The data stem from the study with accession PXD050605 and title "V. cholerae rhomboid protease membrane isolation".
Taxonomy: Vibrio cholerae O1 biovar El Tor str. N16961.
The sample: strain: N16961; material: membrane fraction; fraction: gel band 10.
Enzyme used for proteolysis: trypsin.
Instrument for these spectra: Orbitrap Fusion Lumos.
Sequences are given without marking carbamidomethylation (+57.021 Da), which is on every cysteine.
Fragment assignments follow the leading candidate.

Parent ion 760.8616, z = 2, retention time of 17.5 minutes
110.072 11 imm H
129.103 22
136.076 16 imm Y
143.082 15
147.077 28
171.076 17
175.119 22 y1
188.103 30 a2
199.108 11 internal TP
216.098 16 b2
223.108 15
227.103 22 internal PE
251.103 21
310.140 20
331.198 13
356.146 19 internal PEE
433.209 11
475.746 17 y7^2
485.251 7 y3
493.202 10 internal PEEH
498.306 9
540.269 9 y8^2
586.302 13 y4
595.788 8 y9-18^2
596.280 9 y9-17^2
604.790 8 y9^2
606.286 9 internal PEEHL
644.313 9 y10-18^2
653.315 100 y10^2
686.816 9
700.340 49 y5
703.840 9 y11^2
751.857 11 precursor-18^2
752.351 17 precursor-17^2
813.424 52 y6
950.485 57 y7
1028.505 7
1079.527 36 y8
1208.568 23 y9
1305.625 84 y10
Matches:
1) NTPEEHLNTFYR (confidence 99%)
PTMs: none
Molecular formula: C67H97N19O22
Theoretical neutral mass: 1519.7056 Da
Cleavages seen: 10 of 11
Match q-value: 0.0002
Measured neutral mass: 1519.709 Da